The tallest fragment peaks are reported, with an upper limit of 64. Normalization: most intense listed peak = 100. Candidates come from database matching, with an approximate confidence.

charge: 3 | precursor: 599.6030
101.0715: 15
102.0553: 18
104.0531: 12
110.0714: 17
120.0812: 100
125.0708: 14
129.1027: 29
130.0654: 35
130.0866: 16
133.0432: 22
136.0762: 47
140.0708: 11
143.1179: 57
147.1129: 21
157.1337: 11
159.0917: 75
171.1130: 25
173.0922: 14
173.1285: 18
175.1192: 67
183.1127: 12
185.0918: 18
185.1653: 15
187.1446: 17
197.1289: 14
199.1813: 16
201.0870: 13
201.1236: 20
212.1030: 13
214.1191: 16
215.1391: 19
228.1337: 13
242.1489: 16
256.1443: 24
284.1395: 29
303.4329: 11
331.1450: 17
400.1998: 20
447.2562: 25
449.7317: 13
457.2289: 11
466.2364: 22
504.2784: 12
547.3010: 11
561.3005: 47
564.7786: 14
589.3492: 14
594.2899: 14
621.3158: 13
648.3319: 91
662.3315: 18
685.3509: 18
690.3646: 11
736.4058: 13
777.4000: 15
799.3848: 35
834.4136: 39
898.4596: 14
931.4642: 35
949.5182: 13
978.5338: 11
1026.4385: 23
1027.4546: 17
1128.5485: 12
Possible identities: {"LGC(+57.02)FSDDAPWSGTLDR": 0.99}
Monoisotopic mass: 1795.7835 Da
Explained intensity: 49%
Measured neutral mass: 1795.787 Da
Peaks accounted for:
175.1192: y1
504.2784: y4
561.3005: y5
648.3319: y6
834.4136: y7
931.4642: y8
466.2364: y8^2+
171.1130: b2
331.1450: b3
457.2289: y8-H2O^2+
143.1179: a2
187.1446: internal TL-CO
197.1289: internal TL-H2O
215.1391: internal TL
256.1443: internal PW-CO
284.1395: internal PW
120.0812: immonium F
133.0432: immonium C(cam)
159.0917: immonium W

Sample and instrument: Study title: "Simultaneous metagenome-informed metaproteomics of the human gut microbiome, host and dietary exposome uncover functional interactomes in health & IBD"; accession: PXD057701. The study's record names Homo sapiens and Mus musculus. Enzyme used for proteolysis: trypsin. Fragmentation was carried out by HCD.